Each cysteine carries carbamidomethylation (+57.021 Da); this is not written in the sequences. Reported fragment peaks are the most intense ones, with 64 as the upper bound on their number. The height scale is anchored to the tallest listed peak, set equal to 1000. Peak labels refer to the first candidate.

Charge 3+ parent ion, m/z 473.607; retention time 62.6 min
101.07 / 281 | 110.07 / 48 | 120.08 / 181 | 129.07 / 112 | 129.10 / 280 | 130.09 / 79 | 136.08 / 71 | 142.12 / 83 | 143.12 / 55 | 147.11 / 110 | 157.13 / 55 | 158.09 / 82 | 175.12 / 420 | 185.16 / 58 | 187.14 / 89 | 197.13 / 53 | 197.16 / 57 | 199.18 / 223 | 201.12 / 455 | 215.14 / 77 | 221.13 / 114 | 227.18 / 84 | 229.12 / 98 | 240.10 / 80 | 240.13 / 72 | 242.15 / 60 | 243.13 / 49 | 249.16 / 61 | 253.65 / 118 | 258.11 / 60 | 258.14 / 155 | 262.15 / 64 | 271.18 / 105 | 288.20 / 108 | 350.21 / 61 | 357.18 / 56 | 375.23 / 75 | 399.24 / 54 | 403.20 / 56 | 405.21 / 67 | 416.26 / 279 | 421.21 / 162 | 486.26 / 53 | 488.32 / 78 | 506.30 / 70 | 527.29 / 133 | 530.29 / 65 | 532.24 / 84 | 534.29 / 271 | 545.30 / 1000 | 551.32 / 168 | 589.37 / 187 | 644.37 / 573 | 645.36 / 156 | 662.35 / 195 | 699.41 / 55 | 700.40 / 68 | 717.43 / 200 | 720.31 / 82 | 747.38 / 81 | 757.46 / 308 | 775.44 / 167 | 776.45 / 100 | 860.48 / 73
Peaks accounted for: 175.12 = y1, 288.20 = y2, 416.26 = y3, 545.30 = y4, 644.37 = y5, 757.46 = y6, 258.14 = b2, 421.21 = b3, 534.29 = b4, 662.35 = b5, 775.44 = b6, 158.09 = y1-NH3, 271.18 = y2-NH3, 399.24 = y3-NH3, 527.29 = y4-H2O, 240.13 = b2-H2O, 403.20 = b3-H2O, 506.30 = a4, 201.12 = internal VE-CO, 229.12 = internal VE, 240.10 = internal EQ-H2O, 242.15 = internal IQ, 258.11 = internal EQ, 357.18 = internal VEQ, 405.21 = internal YIQ, 101.07 = imm Q, 136.08 = imm Y
Possible peptides:
1) KEYIQLVEQLR (0.99)
Calculated monoisotopic mass: 1417.7929 Da
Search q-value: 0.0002
Protein match: Very low-density lipoprotein receptor (VLDLR, P98155)
Position in protein: 459-469
Precursor neutral mass: 1417.799 Da
Order not fixed by the main ion series: K1-E2

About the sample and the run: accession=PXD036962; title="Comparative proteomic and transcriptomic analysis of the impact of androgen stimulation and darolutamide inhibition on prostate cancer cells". Sample from Homo sapiens. The proteins had been digested by trypsin. Acquired on Q Exactive Plus with HCD.